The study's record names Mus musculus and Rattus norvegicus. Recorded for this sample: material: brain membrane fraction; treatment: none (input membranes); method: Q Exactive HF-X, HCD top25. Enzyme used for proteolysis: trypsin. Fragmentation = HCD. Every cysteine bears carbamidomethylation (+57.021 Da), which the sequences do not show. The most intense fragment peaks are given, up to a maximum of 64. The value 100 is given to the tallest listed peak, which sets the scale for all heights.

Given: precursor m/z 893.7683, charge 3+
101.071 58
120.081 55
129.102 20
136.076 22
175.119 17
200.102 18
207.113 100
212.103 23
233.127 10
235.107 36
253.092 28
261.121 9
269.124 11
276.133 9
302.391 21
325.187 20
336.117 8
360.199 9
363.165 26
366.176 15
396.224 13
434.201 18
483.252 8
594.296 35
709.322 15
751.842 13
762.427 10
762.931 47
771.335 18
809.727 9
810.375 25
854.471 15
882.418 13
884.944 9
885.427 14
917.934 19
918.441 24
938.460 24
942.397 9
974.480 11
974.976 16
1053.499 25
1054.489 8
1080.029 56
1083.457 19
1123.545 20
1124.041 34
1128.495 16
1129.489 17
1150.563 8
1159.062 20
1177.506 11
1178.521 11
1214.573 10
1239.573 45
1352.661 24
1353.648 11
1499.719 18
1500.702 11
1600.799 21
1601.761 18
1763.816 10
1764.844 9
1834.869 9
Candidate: SFQASPNLAYTFIWDKTDAYGQR
Estimated confidence: near certain
Mass error: +2.4 ppm
Explained intensity: 70%
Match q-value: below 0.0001
Neutral mass: 2678.283 Da
Ion assignments: {"y1": 175.119, "y3": 360.199, "y5": 594.296, "y6": 709.322, "y7": 810.375, "y8": 938.460, "y9": 1053.499, "y10": 1239.573, "y11": 1352.661, "y12": 1499.719, "y14": 1763.816, "y14++": 882.418, "y15": 1834.869, "y15++": 917.934, "y16++": 974.480, "y18++": 1080.029, "y19++": 1123.545, "y20++": 1159.062, "b2": 235.107, "b3": 363.165, "b4": 434.201, "y20-NH3++": 1150.563, "y21-NH3++": 1214.573, "a2": 207.113, "internal QA": 200.102, "internal PN": 212.103, "internal FQ": 276.133, "internal PNL": 325.187, "internal PNLA": 396.224, "immonium Q": 101.071, "immonium F": 120.081, "immonium Y": 136.076, "y15++ iso1": 918.441, "y16++ iso1": 974.976, "y9 iso1": 1054.489, "y19++ iso1": 1124.041, "y11 iso1": 1353.648, "y12 iso1": 1500.702, "y14 iso1": 1764.844}
Apparently also in the isolation window: DHLFEESTFAPYIDELSDEQHR [z=3] - b2 253.092, b3 366.176, b6 771.335, y9 1128.495, b10 1177.506